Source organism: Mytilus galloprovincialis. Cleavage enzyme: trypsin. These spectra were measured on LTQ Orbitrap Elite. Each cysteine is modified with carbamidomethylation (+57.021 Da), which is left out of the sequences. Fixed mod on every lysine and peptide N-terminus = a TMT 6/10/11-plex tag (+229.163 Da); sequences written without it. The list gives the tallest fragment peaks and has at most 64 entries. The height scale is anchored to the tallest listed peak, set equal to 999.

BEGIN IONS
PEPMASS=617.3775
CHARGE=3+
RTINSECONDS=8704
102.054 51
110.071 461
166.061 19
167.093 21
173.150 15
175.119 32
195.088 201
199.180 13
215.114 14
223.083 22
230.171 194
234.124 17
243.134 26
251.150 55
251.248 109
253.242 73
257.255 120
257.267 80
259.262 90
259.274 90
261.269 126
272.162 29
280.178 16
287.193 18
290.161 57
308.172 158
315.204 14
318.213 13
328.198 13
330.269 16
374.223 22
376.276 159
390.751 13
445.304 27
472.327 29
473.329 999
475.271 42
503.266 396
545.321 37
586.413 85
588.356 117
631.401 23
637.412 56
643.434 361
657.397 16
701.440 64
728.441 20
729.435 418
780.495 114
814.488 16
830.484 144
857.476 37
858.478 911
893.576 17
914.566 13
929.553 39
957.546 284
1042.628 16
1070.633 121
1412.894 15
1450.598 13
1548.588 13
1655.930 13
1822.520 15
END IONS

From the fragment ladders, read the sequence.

The uncharged mass of the precursor at m/z 617.3775 (3+) is 1849.111 Da.

Starting from water plus a proton (19.018), the y series reads from the C-terminus:
y1 376.276: +357.258 = K(+229.16)
y2 473.329: +97.053 = P
y3 586.413: +113.084 = L/I
y4 643.434: +57.021 = G
y5 780.495: +137.061 = H
y6 893.576: +113.081 = L/I
Step from the final y ion to the whole peptide (MH+): 956.54 = residues not identified by this step

Series: b; read from: N-terminus; start: a proton (1.007):
b1 287.193: +286.186 = G with the terminal +229.16
b2 374.223: +87.030 = S
b3 503.266: +129.043 = E
b5 729.435: +226.169 = maybe L/I + L/I
b6 858.478: +129.043 = E
b7 957.546: +99.068 = V
b8 1070.633: +113.087 = L/I

Together the steps give GSE<226.169>EVLHGLPK, with each open stretch written as its mass. L = Leu or Ile.

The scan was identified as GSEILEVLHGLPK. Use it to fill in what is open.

226.169 Da is IL, whose residues add up to 226.168.
Peptide mass: 1849.108 Da (calculated).

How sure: 0.99
Explained peaks: 376.28 y1, 473.33 y2, 586.41 y3, 643.43 y4, 780.50 y5, 390.75 y5^2, 893.58 y6, 287.19 b1, 374.22 b2, 503.27 b3, 729.44 b5, 858.48 b6, 957.55 b7, 1070.63 b8, 475.27 a3, 701.44 a5, 830.48 a6, 929.55 a7, 1042.63 a8, 167.09 int(HG-28), 195.09 int(HG), 243.13 int(EI), 251.15 int(LH), 308.17 int(LHG), 102.05 imm E, 110.07 imm H, 230.17 intact tag